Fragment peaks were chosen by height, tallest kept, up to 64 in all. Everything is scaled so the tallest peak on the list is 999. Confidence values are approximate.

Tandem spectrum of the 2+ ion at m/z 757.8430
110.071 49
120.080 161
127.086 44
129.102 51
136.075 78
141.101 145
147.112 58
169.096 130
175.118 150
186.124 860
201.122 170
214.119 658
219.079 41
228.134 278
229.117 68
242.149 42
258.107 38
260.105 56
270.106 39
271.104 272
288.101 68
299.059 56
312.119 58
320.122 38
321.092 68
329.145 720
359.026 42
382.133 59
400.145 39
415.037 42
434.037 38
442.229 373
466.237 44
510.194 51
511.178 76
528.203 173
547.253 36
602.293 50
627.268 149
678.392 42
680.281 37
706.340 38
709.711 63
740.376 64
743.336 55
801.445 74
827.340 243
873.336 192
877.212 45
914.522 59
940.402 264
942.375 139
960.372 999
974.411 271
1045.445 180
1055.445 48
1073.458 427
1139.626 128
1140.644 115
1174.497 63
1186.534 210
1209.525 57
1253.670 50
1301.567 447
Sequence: NVDLLSDMVQEHD 0.99
PTMs: none
Formula: C62H99N17O25S
Intensity explained: 65%
Bonds covered: 9 of 12
Protein: Nucleosome assembly protein 1-like 1 (NAP1L1, P55209)
Location: 177-189
Organism: Homo sapiens
Residues the ladder does not order: N1-V2, D7-M8, H12-D13
Fragment matches: [(271.104, "y2"), (400.145, "y3"), (528.203, "y4"), (627.268, "y5"), (873.336, "y7"), (960.372, "y8"), (1073.458, "y9"), (1186.534, "y10"), (1301.567, "y11"), (214.119, "b2"), (329.145, "b3"), (442.229, "b4"), (382.133, "y3-H2O"), (510.194, "y4-H2O"), (511.178, "y4-NH3"), (1055.445, "y9-H2O"), (312.119, "b3-NH3"), (186.124, "a2"), (201.122, "int(LS)"), (228.134, "int(VQ)"), (229.117, "int(DL)"), (258.107, "int(QE)"), (110.071, "immonium H")]

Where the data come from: Sample origin: Homo sapiens. Precursor fragmentation: HCD.